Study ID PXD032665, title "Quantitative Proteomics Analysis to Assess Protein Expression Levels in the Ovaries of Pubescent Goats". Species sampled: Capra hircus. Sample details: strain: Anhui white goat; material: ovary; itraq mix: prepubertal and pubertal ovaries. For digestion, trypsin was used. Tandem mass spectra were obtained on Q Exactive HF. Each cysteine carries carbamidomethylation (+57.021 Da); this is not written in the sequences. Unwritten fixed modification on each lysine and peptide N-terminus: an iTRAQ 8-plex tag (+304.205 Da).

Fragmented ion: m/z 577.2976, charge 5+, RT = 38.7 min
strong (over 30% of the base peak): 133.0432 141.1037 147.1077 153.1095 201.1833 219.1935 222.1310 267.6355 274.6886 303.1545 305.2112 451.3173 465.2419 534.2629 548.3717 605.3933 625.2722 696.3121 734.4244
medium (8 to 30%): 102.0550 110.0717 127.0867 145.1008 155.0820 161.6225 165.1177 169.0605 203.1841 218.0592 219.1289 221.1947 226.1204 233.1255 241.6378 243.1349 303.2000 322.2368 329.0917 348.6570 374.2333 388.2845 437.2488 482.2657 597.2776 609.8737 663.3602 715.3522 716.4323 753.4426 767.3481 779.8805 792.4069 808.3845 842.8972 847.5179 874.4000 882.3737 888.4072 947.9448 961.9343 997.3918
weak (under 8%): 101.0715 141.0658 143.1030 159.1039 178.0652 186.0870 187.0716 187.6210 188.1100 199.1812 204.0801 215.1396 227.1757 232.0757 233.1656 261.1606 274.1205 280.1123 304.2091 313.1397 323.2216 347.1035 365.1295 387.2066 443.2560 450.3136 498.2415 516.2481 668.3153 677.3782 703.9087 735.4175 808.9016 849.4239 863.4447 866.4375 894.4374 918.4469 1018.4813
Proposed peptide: CCAADDKEGCFLLEGPK
Reliability: 0.99
Mass error: -0.8 ppm
Explained intensity: 45%
Cleavages seen: 16 of 16
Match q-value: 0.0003
Measured neutral mass: 2881.452 Da
Matched peaks: {"y(1)": 451.3173, "y(2)": 548.3717, "y(2)++": 274.6886, "y(3)": 605.3933, "y(3)++": 303.2000, "y(4)": 734.4244, "y(5)": 847.5179, "b(1)": 465.2419, "b(2)": 625.2722, "b(3)": 696.3121, "b(4)": 767.3481, "b(5)": 882.3737, "b(6)": 997.3918, "b(7)++": 715.3522, "b(8)++": 779.8805, "b(9)++": 808.3845, "b(10)++": 888.4072, "b(11)++": 961.9343, "b(12)++": 1018.4813, "y(4)-H2O": 716.4323, "a(1)": 437.2488, "a(2)": 597.2776, "a(3)": 668.3153, "EGC-H2O internal": 329.0917, "EGC internal": 347.1035, "GCF internal": 365.1295, "DDK internal": 663.3602, "DKE internal": 677.3782, "DDKE internal": 792.4069, "imm(E)": 102.0550, "imm(C(cam))": 133.0432, "whole tag": 305.2112}